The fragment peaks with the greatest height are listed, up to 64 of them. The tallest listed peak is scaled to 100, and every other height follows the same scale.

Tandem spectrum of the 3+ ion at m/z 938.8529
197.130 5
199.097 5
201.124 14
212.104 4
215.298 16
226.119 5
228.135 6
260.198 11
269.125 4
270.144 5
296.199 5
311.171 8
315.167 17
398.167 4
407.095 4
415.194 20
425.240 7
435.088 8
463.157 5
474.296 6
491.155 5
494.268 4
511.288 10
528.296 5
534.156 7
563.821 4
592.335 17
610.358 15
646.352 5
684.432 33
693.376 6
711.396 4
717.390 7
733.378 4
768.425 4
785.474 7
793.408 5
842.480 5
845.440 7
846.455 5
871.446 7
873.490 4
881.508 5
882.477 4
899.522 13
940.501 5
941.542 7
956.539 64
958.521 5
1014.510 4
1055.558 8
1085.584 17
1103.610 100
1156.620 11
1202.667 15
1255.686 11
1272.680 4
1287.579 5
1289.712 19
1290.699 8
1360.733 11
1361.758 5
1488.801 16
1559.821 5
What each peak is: y2 +IK = 260.198, y4 +DV = 474.296, y6 +PL = 684.432, y7 +T = 785.474, y8 +N = 899.522, y9 +G = 956.539, y10 +F = 1103.610, y11 +V = 1202.667, y12 +S = 1289.712, y13 +A = 1360.733, y15 +GA = 1488.801, y16 +A = 1559.821, b2 +SI = 201.124, b3 +N = 315.167, b5 +PV = 511.288, b6 +V = 610.358, b7 +T = 711.396, b8 +G = 768.425, b9 +L = 881.508, b11 +FG = 1085.584, b12 +A = 1156.620, b13 +V = 1255.686, y8-NH3 = 882.477, y12-NH3 = 1272.680, y20-H2O 2+ = 958.521, b5-NH3 = 494.268, b6-H2O = 592.335, int PV = 197.130, int NP = 212.104, int IN = 228.135, int PVV = 296.199, int NPV = 311.171, int PLDV = 425.240
Candidate: SINPVVTGLFGAVAGAASVFGNTPLDVIK
Chance of being right: 0.99
Other possibilities: none found
PTMs: none; Error: +1.5 ppm; Share of listed intensity explained: 71%; Backbone bonds with an ion: 21 of 28; Protein: Tricarboxylate transport protein B, mitochondrial (slc25a1b, F1R4U0); Position in protein: 223-251; Order not shown by the fragments: S1-I2, P4-V5, F10-G11, G15-A16, P24-L25, D26-V27, I28-K29

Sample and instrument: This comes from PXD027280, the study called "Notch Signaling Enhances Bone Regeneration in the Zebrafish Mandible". Derived from Danio rerio. Sample details: material: regenerating mandible tissue. Proteins were subjected to digestion with trypsin. Instrument: Q Exactive HF. These are deconvoluted peaks, so an ion of higher charge, the precursor included, can appear at its 1+ m/z.